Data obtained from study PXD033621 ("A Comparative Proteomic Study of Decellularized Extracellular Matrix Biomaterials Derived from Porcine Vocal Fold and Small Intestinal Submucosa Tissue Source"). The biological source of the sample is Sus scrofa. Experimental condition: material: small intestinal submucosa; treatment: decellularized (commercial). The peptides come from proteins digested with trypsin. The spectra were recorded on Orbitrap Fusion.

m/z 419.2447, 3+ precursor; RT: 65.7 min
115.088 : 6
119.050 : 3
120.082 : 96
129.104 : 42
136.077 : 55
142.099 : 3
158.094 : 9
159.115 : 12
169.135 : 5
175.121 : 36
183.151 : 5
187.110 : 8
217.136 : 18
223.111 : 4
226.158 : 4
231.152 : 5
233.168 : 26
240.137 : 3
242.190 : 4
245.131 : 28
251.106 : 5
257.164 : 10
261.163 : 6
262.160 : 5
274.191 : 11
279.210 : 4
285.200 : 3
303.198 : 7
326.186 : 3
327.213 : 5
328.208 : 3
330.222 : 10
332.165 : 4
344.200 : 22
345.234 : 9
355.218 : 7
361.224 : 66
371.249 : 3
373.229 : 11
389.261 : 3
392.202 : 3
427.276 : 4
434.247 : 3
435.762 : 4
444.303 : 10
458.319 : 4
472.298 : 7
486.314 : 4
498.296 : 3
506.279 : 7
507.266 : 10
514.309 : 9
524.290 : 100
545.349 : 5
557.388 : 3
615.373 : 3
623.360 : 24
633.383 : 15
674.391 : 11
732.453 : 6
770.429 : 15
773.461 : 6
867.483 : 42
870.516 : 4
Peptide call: FLKPFVYSVR (99%)
Modified residues: none
Chemical formula: C63H94N14O13
Intensity explained: 78%
Cleavages seen: 8 of 9
Neutral mass: 1254.712 Da
Stretches of unproven order: F1-L2
Peak labels: 175.12 is y1, 274.19 is y2, 361.22 is y3, 524.29 is y4, 623.36 is y5, 770.43 is y6, 867.48 is y7, 434.25 is y7^2, 498.30 is y8^2, 261.16 is b2, 389.26 is b3, 486.31 is b4, 633.38 is b5, 732.45 is b6, 158.09 is y1-17, 257.16 is y2-17, 344.20 is y3-17, 506.28 is y4-18, 507.27 is y4-17, 371.25 is b3-18, 615.37 is b5-18, 233.17 is a2, 458.32 is a4, 159.12 is internal SV-28, 187.11 is internal SV, 217.14 is internal PF-28, 223.11 is internal YS-28, 226.16 is internal KP, 242.19 is internal LK, 245.13 is internal PF, 251.11 is internal YS, 373.23 is internal KPF, 472.30 is internal KPFV, 120.08 is imm. F, 136.08 is imm. Y